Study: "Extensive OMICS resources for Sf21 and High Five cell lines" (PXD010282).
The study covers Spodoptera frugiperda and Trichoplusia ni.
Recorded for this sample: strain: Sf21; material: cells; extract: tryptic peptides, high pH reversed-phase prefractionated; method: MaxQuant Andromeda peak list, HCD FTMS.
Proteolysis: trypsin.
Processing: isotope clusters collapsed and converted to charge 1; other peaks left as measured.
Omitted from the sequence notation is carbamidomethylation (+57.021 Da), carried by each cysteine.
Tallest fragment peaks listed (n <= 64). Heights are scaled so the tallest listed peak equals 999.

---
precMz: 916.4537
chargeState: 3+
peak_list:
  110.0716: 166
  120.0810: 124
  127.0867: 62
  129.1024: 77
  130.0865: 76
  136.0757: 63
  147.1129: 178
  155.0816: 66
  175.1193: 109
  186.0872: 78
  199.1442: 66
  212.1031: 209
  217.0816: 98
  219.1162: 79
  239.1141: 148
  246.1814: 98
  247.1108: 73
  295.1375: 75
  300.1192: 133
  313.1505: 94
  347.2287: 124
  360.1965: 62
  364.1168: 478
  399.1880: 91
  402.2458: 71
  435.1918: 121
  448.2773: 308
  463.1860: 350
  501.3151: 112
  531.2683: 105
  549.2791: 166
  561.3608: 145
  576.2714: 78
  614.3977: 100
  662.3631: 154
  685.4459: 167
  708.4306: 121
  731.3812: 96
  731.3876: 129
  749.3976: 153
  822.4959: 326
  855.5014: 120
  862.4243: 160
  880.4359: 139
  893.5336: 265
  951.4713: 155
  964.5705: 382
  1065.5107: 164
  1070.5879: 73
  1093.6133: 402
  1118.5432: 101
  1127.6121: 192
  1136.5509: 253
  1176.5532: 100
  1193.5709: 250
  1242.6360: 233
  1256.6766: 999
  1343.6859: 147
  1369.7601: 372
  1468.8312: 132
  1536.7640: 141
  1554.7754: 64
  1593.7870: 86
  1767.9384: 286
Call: HTGPGVLSMANAGPNTN[+0.9840]GSQFFITTVK
Match confidence: 99%
Runners-up: -
Formula: C120H187N33O39S
Precursor error: +0.3 ppm
Share of listed intensity explained: 49%
Bonds covered: 20 of 26
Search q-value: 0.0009
Precursor neutral mass: 2746.339 Da
Peak identities: 147.1129 [y1], 246.1814 [y2], 347.2287 [y3], 448.2773 [y4], 561.3608 [y5], 708.4306 [y6], 855.5014 [y7], 1070.5879 [y9], 1127.6121 [y10], 1242.6360 [y11], 1343.6859 [y12], 1554.7754 [y14], 239.1141 [b2], 549.2791 [b6], 662.3631 [b7], 749.3976 [b8], 880.4359 [b9], 951.4713 [b10], 1065.5107 [b11], 1136.5509 [b12], 1193.5709 [b13], 129.1024 [y1-18], 130.0865 [y1-17], 1536.7640 [y14-18], 1593.7870 [y15-18], 531.2683 [b6-18], 731.3812 [b8-18], 862.4243 [b9-18], 1118.5432 [b12-18], 1176.5532 [b13-17], 127.0867 [internal-GP-28], 155.0816 [internal-GP], 186.0872 [internal-AN], 212.1031 [internal-PN], 217.0816 [internal-TN[+0.9840]], 313.1505 [internal-PNT], 110.0716 [immonium H], 120.0810 [immonium F]